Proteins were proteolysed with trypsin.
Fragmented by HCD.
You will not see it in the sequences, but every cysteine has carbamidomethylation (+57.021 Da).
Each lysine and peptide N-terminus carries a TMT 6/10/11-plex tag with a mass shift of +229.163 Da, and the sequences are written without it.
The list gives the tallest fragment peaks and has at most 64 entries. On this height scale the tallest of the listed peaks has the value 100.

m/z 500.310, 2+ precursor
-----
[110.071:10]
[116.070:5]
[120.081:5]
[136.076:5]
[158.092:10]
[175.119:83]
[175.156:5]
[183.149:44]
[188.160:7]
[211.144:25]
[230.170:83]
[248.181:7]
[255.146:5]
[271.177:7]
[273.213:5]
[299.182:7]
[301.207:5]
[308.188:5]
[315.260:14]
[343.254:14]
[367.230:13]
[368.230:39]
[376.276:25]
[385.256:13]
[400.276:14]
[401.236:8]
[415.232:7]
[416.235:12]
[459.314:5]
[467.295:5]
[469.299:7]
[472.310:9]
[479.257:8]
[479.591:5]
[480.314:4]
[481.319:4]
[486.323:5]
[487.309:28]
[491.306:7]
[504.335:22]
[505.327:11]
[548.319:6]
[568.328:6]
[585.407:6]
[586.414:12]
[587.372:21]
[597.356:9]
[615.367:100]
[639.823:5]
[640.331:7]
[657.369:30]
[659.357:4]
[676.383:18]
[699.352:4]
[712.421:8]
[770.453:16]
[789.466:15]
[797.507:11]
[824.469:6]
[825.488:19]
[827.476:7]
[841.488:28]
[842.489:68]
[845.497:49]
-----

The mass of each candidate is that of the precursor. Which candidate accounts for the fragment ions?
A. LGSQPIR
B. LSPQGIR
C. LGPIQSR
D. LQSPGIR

Answer A: LGSQPIR. b and y ions matched in the spectrum: 8 for A, 5 for B, 5 for C and 5 for D.

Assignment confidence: strong, 95%
Ion assignments: 175.119 -> y1, 385.256 -> y3, 657.369 -> y6, 343.254 -> b1, 400.276 -> b2, 487.309 -> b3, 615.367 -> b4, 712.421 -> b5, 158.092 -> y1-NH3, 271.177 -> y2-NH3, 368.230 -> y3-NH3, 469.299 -> b3-H2O, 597.356 -> b4-H2O, 315.260 -> a1, 459.314 -> a3, 587.372 -> a4, 491.306 -> precursor-H2O^2+, 230.170 -> cleaved tag